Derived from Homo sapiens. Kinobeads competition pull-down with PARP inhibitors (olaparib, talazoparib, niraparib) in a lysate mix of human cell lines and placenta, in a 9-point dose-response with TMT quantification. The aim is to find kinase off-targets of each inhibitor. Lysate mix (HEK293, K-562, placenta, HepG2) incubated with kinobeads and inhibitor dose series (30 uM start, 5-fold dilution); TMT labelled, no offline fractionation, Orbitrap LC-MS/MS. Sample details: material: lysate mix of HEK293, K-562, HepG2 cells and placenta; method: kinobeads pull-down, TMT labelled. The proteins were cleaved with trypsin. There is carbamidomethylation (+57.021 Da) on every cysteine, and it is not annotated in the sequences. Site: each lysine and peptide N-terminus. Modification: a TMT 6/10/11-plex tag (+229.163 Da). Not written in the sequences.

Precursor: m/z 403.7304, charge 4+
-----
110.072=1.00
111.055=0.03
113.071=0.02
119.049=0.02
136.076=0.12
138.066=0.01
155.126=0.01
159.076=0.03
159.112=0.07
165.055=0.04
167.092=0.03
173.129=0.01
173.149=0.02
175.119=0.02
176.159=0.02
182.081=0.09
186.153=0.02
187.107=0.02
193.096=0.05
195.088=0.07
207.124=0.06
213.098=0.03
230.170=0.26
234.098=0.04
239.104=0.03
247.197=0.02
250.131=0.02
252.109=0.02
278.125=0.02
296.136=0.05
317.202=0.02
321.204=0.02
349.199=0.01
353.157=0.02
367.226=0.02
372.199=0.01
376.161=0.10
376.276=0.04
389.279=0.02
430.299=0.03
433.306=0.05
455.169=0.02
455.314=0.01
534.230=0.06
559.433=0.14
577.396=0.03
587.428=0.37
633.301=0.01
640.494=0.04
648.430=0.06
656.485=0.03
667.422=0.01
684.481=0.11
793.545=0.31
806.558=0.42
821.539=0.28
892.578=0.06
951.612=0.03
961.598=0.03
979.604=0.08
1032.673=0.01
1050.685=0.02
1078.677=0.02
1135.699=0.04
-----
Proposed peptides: {"KPHASVGTHGY": "99%"}
Mods: only the fixed ones
Error: -0.6 ppm
Bonds covered: 10 of 10
Neutral mass: 1610.892 Da
Annotation:
- imm. H, 110.072
- imm. Y, 136.076
- int(AS), 159.076
- int(SV-CO), 159.112
- int(HG-CO), 167.092
- y1, 182.081
- int(SV), 187.107
- int(HG), 195.088
- intact tag, 230.170
- y2, 239.104
- int(HAS-H2O), 278.125
- int(HAS), 296.136
- int(GTHG), 353.157
- y3, 376.161
- y5, 534.230
- a1, 559.433
- b1, 587.428
- y6, 633.301
- a2, 656.485
- b2, 684.481
- a3, 793.545
- b3, 821.539
- b4, 892.578
- a5, 951.612
- b5-H2O, 961.598
- b5, 979.604
- a6, 1050.685
- b6, 1078.677
- b7, 1135.699